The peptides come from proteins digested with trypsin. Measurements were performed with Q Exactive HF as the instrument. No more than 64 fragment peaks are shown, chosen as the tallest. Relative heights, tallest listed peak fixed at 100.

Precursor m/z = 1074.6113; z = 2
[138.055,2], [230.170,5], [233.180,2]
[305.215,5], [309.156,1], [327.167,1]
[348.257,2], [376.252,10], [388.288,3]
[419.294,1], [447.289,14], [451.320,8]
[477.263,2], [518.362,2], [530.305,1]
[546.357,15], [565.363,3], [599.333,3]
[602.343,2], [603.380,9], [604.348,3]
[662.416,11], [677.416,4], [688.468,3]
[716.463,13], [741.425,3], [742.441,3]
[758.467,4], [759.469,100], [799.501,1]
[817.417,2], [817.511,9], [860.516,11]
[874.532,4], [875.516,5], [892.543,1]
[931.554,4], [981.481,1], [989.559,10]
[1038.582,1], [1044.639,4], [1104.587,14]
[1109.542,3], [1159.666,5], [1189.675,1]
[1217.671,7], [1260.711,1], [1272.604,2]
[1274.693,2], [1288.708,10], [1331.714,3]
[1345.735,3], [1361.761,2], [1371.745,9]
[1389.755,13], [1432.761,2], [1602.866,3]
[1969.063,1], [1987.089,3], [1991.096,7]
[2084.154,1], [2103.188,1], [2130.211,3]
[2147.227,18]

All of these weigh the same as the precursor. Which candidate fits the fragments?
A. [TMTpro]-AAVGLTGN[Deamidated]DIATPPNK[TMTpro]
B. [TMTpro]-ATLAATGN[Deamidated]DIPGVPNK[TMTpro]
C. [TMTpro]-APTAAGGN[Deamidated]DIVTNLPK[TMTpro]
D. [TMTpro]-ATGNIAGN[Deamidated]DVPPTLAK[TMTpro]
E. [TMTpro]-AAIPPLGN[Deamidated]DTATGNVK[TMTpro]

(A)
Matched b and y ions by option: 24 for A, 4 for B, 2 for C, 2 for D and 3 for E.

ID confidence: 99%
Fragment assignments: 759.47 -> y_4, 546.36 -> b_3, 447.29 -> b_2, 1104.59 -> b_9, 1389.76 -> b_12, 716.46 -> b_5, 662.42 -> y_3, 860.52 -> y_5, 376.25 -> b_1, 1288.71 -> b_11, 989.56 -> b_8, 603.38 -> b_4, 817.51 -> b_6, 1371.75 -> b_12-H2O, 451.32 -> y_1, 1217.67 -> b_10, 1159.67 -> y_8, 305.22 -> whole tag, 931.55 -> y_6, 1044.64 -> y_7, 874.53 -> b_7, 565.36 -> y_2, 688.47 -> a_5, 742.44 -> y_4-NH3, 1331.71 -> y_10, 1602.87 -> y_13, 348.26 -> a_1, 1361.76 -> a_12, 518.36 -> a_3, 1432.76 -> y_11, 1274.69 -> y_9, 1189.68 -> a_10, 419.29 -> a_2, 309.16 -> int. PPN, 799.50 -> b_6-H2O, 1260.71 -> a_11